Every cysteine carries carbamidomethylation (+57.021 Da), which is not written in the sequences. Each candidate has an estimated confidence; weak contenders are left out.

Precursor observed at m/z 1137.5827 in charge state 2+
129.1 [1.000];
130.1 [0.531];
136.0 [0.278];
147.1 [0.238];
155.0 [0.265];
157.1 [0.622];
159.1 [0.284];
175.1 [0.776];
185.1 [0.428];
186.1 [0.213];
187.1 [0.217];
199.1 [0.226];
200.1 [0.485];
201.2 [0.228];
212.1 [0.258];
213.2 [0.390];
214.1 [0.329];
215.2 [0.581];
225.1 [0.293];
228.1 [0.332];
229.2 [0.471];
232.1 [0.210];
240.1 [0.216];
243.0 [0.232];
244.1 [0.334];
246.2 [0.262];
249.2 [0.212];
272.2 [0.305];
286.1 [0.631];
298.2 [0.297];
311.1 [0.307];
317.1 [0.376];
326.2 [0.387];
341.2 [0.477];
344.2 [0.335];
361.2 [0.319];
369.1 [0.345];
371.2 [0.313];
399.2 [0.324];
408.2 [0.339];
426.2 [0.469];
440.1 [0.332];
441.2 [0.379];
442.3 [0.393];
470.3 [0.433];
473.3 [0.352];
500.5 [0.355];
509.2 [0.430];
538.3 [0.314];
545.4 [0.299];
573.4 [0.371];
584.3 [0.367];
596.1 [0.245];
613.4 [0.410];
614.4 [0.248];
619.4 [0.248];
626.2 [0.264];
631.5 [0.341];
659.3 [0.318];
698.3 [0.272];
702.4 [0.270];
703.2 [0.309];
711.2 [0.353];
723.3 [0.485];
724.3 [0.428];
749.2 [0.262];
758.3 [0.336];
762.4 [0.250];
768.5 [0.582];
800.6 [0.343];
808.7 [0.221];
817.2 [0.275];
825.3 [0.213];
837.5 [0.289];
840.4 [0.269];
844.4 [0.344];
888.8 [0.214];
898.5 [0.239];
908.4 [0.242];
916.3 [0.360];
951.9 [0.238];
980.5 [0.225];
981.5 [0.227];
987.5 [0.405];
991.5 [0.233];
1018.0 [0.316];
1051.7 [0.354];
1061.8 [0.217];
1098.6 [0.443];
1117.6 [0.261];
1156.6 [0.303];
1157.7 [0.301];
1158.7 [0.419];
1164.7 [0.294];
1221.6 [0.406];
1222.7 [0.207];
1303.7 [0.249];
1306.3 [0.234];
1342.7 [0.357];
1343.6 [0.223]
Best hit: GVEITTGPLGQGLASAVGM(+15.99)AMAAR
Match confidence: 0.65
Also possible: GVEITTGPLGQGLASAVGMAM(+15.99)AAR - 0.30
The peaks do not settle the modification site.
From protein: Transketolase (tkt, A0QWY0)
Peaks accounted for under the best match:
a2	129.1
b2	157.1
y1	175.1
y2-H2O	228.1
y2	246.2
b3	286.1
y3	317.1
b4	399.2
y7	723.3
y18^2+	837.5
a9	840.4
y10	980.5
y12	1164.7
y13	1221.6
y13 isotope	1222.7

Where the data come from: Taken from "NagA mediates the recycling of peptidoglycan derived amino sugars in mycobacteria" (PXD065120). Organism of origin: Mycolicibacterium smegmatis. Sample conditions: material: whole cells; medium: Middlebrook 7H9; time: mid-exponential phase (OD600 0.8); genotype: nagA deletion mutant. Cleaved with trypsin. The spectra were recorded on Orbitrap Fusion. Low-resolution MS/MS; allow 0.5 m/z on fragment masses.